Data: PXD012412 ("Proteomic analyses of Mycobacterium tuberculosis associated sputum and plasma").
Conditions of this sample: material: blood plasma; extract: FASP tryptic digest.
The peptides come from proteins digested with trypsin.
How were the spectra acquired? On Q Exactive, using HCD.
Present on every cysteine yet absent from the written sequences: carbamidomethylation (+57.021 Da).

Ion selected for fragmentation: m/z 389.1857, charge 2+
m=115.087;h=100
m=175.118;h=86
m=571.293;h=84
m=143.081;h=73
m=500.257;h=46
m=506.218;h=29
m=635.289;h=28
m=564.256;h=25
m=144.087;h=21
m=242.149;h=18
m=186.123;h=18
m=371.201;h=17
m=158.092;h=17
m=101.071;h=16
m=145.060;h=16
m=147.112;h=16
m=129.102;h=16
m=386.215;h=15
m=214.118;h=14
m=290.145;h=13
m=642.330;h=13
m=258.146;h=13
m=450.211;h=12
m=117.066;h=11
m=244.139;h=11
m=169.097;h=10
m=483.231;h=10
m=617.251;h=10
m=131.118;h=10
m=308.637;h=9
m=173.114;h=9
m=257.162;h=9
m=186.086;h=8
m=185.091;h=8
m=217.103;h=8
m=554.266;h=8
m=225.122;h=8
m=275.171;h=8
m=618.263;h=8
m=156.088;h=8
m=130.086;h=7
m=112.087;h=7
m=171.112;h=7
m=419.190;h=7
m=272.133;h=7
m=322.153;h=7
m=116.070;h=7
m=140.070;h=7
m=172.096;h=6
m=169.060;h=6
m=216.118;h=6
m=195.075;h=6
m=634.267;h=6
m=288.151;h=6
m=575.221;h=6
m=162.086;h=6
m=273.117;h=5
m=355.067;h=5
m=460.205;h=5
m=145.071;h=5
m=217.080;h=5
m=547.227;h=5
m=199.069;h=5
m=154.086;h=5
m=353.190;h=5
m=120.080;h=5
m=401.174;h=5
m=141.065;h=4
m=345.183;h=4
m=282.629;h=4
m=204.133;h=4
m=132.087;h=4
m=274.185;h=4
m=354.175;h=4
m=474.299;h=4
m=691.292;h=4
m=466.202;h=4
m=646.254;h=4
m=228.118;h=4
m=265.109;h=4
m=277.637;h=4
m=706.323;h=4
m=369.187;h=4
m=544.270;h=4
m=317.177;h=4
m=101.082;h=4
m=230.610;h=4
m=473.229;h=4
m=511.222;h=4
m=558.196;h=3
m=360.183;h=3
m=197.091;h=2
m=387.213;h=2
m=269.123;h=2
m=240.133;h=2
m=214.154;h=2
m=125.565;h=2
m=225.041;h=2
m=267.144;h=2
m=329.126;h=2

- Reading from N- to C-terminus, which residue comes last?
  Arginine, R.

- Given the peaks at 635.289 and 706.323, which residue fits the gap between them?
  The step is 71.034; alanine (A) has residue mass 71.037 and matches it.

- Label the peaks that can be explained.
  y1 = 175.118; y2 = 322.153; y3 = 450.211; y4 = 564.256; y4²⁺ = 282.629; y5 = 635.289; y6 = 706.323; b2 = 143.081; b3 = 214.118; y1-NH3 = 158.092; y3-CH4SO = 386.215; y4-CH4SO = 500.257; y4-NH3 = 547.227; y5-CH4SO = 571.293; y5-NH3 = 618.263; y6-CH4SO = 642.330; a2 = 115.087; a3 = 186.123; imm. Q = 101.071; imm. R-NH3 = 112.087

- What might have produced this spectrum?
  {"AAANQM[Oxidation]R": 0.99}